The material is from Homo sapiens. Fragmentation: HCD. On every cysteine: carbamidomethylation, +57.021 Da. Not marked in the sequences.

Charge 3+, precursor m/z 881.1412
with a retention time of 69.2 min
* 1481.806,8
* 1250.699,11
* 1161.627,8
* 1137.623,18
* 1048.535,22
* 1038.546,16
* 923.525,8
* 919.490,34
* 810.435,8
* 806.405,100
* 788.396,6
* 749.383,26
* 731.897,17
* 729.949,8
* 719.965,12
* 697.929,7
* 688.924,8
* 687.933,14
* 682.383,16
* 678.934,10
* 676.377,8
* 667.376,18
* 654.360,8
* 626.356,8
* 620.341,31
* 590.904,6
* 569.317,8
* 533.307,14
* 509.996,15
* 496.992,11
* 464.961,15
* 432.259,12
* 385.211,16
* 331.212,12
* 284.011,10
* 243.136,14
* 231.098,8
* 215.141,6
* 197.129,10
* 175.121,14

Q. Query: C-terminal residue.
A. Arginine, symbol R.

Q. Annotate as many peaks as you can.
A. 175.12 [y1 +R], 331.21 [y3 +GV], 432.26 [y4 +T], 533.31 [y5 +T], 620.34 [y6 +S], 749.38 [y7 +E], 806.41 [y8 +G], 919.49 [y9 +L], 1048.54 [y10 +E], 1161.63 [y11 +L], 385.21 [b4], 682.38 [b7 +PSL], 810.44 [b8 +Q], 923.53 [b9 +I], 1038.55 [b10 +D], 1137.62 [b11 +V], 1250.70 [b12 +L], 788.40 [y8-H2O], 197.13 [internal LT-H2O], 215.14 [internal LT], 231.10 [internal TE], 243.14 [internal EL]

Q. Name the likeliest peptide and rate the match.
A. LGVDPSLQIDVLTELELGESTTGVR (high, 99%)